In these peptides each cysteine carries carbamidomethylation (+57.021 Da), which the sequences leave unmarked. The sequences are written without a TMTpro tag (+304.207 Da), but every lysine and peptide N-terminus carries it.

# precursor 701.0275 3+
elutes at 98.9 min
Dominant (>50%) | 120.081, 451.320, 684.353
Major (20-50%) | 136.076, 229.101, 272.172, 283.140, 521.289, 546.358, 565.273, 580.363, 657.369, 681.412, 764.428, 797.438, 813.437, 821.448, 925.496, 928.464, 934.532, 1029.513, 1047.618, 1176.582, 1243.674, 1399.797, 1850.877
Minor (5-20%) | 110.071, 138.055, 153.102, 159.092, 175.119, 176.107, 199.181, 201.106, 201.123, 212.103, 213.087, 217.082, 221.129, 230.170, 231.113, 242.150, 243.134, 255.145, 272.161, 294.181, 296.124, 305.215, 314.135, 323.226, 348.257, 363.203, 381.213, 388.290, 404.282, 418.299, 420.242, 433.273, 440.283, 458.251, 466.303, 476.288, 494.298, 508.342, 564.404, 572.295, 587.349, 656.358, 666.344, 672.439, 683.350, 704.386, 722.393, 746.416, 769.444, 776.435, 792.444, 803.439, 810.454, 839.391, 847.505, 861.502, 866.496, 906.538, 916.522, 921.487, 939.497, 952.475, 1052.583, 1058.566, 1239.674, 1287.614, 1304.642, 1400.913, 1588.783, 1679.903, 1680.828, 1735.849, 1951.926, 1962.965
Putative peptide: DTYLQFTDLQNWPR (confident, 99%)
Modified residues: only the fixed ones; Chemical formula: C90[13C]7H142N22[15N]2O28; Calculated mass: 2100.0601 Da; Share of listed intensity explained: 38%; Order not shown by the fragments: L9-Q10
Annotation: 175.119 -> y1 +R, 272.172 -> y2 +P, 458.251 -> y3 +W, 572.295 -> y4 +N, 813.437 -> y6 +LQ, 928.464 -> y7 +D, 1029.513 -> y8 +T, 1176.582 -> y9 +F, 1304.642 -> y10 +Q, 420.242 -> b1 +D, 521.289 -> b2 +T, 684.353 -> b3 +Y, 797.438 -> b4 +L, 925.496 -> b5 +Q, 255.145 -> y2-NH3, 1287.614 -> y10-NH3, 666.344 -> b3-H2O, 656.358 -> a3, 769.444 -> a4, 120.081 -> immonium F, 136.076 -> immonium Y, 159.092 -> immonium W, 305.215 -> cleaved tag

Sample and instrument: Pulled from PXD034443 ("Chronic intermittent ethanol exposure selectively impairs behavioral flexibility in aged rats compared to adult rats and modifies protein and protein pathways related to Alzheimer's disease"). The material is from Rattus norvegicus. Experimental condition: material: hippocampus; time: young adult (8 weeks old at start); tmt mix: ethanol gavage and water gavage rats; fraction: 4. For digestion, trypsin was used. The measurements were made on Q Exactive HF.